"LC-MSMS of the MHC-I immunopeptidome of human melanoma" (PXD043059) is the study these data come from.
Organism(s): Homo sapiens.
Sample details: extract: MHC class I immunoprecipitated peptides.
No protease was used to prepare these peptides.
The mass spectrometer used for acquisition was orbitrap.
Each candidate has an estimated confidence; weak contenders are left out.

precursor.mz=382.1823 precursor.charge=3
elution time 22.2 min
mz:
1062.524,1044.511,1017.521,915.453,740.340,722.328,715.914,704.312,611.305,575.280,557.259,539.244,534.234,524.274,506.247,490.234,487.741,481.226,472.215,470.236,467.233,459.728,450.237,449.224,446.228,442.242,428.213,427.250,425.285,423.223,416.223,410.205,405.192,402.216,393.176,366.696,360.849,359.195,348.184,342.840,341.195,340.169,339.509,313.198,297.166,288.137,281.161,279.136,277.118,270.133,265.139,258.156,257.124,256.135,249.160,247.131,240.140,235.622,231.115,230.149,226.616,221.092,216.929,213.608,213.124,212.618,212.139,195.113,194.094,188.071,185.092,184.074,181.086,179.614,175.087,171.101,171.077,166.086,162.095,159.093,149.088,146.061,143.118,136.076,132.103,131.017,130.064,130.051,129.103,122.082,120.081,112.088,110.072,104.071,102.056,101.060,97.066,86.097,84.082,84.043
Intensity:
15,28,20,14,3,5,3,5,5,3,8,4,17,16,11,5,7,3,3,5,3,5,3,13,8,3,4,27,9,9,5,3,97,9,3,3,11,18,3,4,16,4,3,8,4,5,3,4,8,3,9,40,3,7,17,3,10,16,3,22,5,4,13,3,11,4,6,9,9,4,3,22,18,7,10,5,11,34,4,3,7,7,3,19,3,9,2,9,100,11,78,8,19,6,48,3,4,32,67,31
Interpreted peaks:
ion	m/z
imm. E-H2O	84.043
imm. K-NH3	84.082
imm. E	102.056
imm. R-NH3	112.088
imm. F	120.081
y1	166.086
b3-H2O++	194.094
b2	258.156
y2-H2O	277.118
b3-CH4SO	341.195
int. TKE	359.195
precursor-CH4SO+++	360.849
b3	405.192
y3	423.223
int. ESTK	446.228
b4-CH4SO	470.236
b8-H2O++	481.226
b8++	490.234
y4	524.274
b4	534.234
y5	611.305
b6-H2O	704.312
y6	740.340
b8-CH4SO	915.453
Call: RTM[Oxidation]ESTKEF - almost certain, 99%
Modifications: oxidation on M3 | Formula: C47H77N13O18S | Calculated monoisotopic mass: 1143.5230 Da | Share of listed intensity explained: 44% | Bonds covered: 6 of 8 | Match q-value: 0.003 | Protein: UDP-N-acetylhexosamine pyrophosphorylase (UAP1, Q16222) | Precursor neutral mass: 1143.525 Da